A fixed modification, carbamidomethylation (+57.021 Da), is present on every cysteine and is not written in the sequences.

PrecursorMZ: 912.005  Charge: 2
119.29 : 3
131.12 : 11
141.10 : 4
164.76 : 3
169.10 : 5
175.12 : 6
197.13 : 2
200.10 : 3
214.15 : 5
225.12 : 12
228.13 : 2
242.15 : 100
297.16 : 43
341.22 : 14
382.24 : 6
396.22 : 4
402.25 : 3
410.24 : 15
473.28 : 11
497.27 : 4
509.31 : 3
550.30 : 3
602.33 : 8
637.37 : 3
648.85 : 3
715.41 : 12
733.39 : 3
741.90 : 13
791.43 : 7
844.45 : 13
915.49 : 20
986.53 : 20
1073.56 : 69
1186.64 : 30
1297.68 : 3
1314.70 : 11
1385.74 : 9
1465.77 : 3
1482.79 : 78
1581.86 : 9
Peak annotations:
mz,ion
175.12,y1
402.25,y3
473.28,y4
602.33,y5
715.41,y6
844.45,y7
915.49,y8
986.53,y9
1073.56,y10
1186.64,y11
1314.70,y12
1385.74,y13
1482.79,y14
741.90,y14^2
1581.86,y15
791.43,y15^2
242.15,b2
341.22,b3
509.31,b5
637.37,b6
1297.68,y12-NH3
648.85,y12-H2O^2
1465.77,y14-NH3
733.39,y14-NH3^2
225.12,b2-NH3
214.15,a2
141.10,int. PA-CO
169.10,int. PA
197.13,int. VP
200.10,int. AQ
228.13,int. QV
297.16,int. PAQ
396.22,int. QVPA
410.24,int. PAQI
497.27,int. PAQIS
Peptide call: IQVPAQISAAELEAQVR
P(correct): 0.99
Next best: none
PTMs: none
Monoisotopic mass: 1821.9949 Da
Share of listed intensity explained: 96%
Residues the ladder does not order: I1-Q2, Q15-V16

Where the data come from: Cleavage enzyme: trypsin. Instrument used: Orbitrap Exploris 480. Fragmentation used: HCD.